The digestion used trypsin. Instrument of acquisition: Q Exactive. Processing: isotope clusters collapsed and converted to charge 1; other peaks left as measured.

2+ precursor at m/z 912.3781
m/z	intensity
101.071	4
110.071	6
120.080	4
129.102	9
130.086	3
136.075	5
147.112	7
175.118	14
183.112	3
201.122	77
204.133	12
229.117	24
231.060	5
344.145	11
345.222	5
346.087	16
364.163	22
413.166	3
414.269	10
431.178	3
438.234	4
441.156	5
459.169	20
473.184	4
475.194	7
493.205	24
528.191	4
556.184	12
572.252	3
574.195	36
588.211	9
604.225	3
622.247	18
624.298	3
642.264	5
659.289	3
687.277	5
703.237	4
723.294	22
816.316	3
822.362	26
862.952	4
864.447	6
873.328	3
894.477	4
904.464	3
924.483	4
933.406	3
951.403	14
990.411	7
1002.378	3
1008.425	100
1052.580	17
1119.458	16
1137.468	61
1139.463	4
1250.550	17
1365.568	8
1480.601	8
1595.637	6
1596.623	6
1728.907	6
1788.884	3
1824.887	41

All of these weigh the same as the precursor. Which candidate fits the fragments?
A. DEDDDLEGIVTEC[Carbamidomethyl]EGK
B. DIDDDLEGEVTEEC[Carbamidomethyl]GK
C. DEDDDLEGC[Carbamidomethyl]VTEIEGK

Best fit: B
A count of matched b and y ions gives 8 for A, 21 for B and 3 for C.

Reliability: 99%
Ion assignments:
ion	m/z
y1	147.112
y2	204.133
y3	364.163
y4	493.205
y5	622.247
y6	723.294
y7	822.362
y8	951.403
y9	1008.425
y10	1137.468
y11	1250.550
y12	1365.568
y13	1480.601
y14	1595.637
b2	229.117
b3	344.145
b4	459.169
b5	574.195
b6	687.277
b7	816.316
b9	1002.378
y1-H2O	129.102
y1-NH3	130.086
y4-H2O	475.194
y9-H2O	990.411
y10-H2O	1119.458
b4-H2O	441.156
b5-H2O	556.184
a2	201.122
a4	431.178
a6	659.289
int(DD)	231.060
int(DDD)	346.087
int(DDLE)	473.184